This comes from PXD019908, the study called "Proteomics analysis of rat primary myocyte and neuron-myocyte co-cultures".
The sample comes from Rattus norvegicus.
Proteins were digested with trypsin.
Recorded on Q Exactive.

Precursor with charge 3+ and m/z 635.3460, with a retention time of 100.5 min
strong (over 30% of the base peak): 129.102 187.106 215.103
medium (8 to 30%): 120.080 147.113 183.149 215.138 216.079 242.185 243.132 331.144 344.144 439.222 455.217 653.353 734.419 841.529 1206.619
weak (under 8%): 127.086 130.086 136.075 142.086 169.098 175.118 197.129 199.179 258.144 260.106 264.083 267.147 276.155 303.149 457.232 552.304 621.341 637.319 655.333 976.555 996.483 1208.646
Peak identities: y1 +K 147.113; y2 +E 276.155; y3 +Y 439.222; y4 +I 552.304; y5 +T 653.353; y8 +EDV 996.483; y10 +PI 1206.619; b2 +DV 215.103; b3 +E 344.144; b4 +L 457.232; y1-H2O 129.102; y1-NH3 130.086; y2-H2O 258.144; y6-H2O 734.419; a2 187.106; int(TI-H2O) 197.129; int(TI) 215.138; int(LK) 242.185; int(PIED) 455.217; int(PIEDVT) 655.333; immonium Y 136.075
Peptide: DVELLKPIEDVTIYEK
Reliability: confident, 99%
PTMs: none
Formula: C87H142N18O29
Error: -1.5 ppm
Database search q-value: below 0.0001
Precursor neutral mass: 1903.016 Da